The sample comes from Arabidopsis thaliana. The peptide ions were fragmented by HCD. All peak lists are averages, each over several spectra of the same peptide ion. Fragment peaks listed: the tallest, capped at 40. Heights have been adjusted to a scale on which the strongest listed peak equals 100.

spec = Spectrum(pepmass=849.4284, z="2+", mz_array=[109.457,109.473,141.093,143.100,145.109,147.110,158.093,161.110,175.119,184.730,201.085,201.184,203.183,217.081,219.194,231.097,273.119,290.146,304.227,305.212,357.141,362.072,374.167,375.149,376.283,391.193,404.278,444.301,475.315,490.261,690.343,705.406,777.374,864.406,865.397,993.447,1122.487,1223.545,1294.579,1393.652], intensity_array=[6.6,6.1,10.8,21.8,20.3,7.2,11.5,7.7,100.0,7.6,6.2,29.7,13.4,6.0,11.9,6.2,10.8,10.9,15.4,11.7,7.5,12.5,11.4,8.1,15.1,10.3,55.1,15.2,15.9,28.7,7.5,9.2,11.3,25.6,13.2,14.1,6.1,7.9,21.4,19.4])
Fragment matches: 175.119 y1 +R | 290.146 y2 +D | 391.193 y3 +T | 490.261 y4 +V | 690.343 y6 +AE | 777.374 y7 +S | 864.406 y8 +S | 993.447 y9 +E | 1122.487 y10 +E | 1223.545 y11 +T | 1294.579 y12 +A | 404.278 b1 +[iTRAQ8plex]-V | 475.315 b2 +A | 705.406 b4 +TE | 158.093 y1-NH3 | 273.119 y2-NH3 | 374.167 y3-NH3 | 376.283 a1 | 201.085 internal AE | 217.081 internal ES | 231.097 internal TE | 375.149 internal ESSA | 305.212 cleaved tag | 865.397 y8 13C
ID: [iTRAQ8plex]-VATEESSAEVTDR
Est. probability: 99%
Mods: an iTRAQ 8-plex tag on the N-terminus | Molecular formula: C62[13C]7H116N19[15N]O29 | Calculated monoisotopic mass: 1696.8422 Da | Matched intensity: 67% | Bond coverage: 11 of 12 | Organism: Arabidopsis thaliana | Residues whose order the peaks leave open: A8-E9